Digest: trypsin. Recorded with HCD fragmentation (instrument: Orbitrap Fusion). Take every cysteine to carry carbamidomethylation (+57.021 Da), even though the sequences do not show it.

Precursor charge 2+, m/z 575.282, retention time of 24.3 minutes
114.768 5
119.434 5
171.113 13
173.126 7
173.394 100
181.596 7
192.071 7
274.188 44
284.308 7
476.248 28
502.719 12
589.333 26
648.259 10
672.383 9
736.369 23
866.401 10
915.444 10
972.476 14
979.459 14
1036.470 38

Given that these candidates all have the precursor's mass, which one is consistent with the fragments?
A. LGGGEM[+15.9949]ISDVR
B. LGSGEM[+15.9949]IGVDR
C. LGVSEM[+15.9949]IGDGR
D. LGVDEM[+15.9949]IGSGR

A, sequence LGGGEM[+15.9949]ISDVR.

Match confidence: near certain
Annotated peaks:
- 171.113: b2
- 274.188: y2
- 476.248: y4
- 589.333: y5
- 736.369: y6
- 972.476: y10-CH4SO
- 979.459: y9
- 1036.470: y10